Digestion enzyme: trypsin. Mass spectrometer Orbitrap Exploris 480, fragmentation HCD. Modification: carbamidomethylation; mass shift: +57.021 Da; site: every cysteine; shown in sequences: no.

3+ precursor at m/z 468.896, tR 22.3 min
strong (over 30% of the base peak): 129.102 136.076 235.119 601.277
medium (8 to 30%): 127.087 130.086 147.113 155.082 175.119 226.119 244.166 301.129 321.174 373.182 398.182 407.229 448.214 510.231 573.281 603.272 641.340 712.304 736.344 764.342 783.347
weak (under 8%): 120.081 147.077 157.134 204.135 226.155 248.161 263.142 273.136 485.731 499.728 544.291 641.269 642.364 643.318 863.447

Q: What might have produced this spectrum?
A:
* SREPMYPHYPK 99%

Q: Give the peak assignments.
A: 129.102 y1-H2O, 130.086 y1-NH3, 136.076 imm Y, 147.113 y1, 226.155 y2-H2O, 235.119 internal PH, 244.166 y2, 273.136 internal HY-CO, 301.129 internal HY, 321.174 y5++, 373.182 b3, 398.182 internal YPH, 407.229 y3, 499.728 b8++, 544.291 y4, 573.281 a5, 601.277 b5, 641.340 y5, 736.344 a6, 764.342 b6

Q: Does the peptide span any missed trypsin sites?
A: Missed after R2; count 1.

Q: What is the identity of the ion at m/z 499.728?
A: Ion: b8++. m/z: 499.728. Corresponds to the first 8 residues (SREPMYPH), charge 2+.

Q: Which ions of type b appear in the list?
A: b3, b5, b6 and b8.

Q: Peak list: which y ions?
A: y1, y2, y3, y4 and y5.